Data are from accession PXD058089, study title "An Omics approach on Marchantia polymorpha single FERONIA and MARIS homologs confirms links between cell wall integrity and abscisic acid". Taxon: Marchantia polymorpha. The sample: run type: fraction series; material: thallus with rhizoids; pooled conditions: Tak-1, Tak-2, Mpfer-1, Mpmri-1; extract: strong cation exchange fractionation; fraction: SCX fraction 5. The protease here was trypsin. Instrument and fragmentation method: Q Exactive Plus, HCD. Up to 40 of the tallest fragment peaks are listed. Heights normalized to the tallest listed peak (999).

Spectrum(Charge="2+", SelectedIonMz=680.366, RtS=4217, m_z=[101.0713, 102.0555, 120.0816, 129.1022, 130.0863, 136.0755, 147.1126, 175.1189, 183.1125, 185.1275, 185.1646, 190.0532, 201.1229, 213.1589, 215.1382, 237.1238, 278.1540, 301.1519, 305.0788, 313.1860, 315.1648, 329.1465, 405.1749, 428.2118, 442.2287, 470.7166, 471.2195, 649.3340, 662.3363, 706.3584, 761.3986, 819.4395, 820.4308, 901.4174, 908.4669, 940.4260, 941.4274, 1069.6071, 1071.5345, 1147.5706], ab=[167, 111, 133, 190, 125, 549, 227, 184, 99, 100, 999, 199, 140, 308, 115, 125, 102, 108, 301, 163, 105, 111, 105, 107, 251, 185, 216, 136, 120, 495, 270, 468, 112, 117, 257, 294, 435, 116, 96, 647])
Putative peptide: VIGGDVIGGTVNMK [0.99]
Modifications: none | Elemental formula: C58H102N16O19S | Monoisotopic mass: 1358.7228 Da | Explained intensity: 48% | Cleavages seen: 7 of 13 | From protein: HMA domain-containing protein (AXG93_4492s1050, A0A176W751) | Location: 517-530 | Observed mass: 1358.717 Da | Residues whose order the peaks leave open: V1-I2, G3-D5, G9-N12
Fragment ions:
y1-H2O: 129.1022
y1-NH3: 130.0863
y1: 147.1126
internal-TV-H2O: 183.1125
a2: 185.1646
internal-TV: 201.1229
b2: 213.1589
y2: 278.1540
internal-TVN: 315.1648
internal-GGDV: 329.1465
b5: 442.2287
y6: 649.3340
y7: 706.3584
y8: 819.4395
y12: 1147.5706
Likely co-fragmented peptide: EGTYFVDDVSVK [z=2] - y6 662.3363, y7 761.3986, y8 908.4669, y9 1071.5345